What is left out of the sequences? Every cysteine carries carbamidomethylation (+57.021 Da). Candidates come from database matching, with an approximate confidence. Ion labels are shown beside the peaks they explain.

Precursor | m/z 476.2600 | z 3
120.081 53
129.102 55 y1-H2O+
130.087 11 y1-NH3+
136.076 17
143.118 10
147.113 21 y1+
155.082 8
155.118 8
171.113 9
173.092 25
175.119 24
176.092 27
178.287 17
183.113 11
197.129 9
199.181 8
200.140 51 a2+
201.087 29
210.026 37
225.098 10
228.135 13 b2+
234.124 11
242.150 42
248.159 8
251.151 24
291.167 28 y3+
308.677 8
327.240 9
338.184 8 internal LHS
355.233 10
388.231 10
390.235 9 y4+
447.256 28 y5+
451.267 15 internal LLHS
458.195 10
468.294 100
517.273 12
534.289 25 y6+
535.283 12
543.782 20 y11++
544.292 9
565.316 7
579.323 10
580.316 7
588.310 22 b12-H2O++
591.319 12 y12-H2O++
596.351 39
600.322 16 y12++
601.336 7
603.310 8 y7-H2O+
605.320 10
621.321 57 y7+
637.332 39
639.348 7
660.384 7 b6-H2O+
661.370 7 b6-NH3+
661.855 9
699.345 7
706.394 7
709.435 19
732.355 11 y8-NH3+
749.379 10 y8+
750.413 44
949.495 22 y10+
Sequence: NLLHSLQSSGVGSK [0.99]
PTMs: none | Precursor error: +0.4 ppm | Matched intensity: 37% | Backbone bonds with an ion: 10 of 13 | Taxon: Mus musculus | Observed mass: 1425.758 Da | Order taken from the database: N1-L2, S5-L6, G12-S13
Another precursor seems to contribute: AGLLQPPVR/2 at m/z 475.79, with y1+ 175.12, b3+ 242.15, b4+ 355.23, y4+ 468.29, y5+ 596.35, y6+ 709.44

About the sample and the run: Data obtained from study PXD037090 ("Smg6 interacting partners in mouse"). Taxon: Mus musculus. Recorded for this sample: material: chromatoid body from testis; genotype: control (Smg6 floxed, Ngn3-Cre negative); extract: DDX4 immunoprecipitation (chromatoid body isolation). The protease used was trypsin. MS/MS on LTQ Orbitrap Elite, fragmentation by HCD.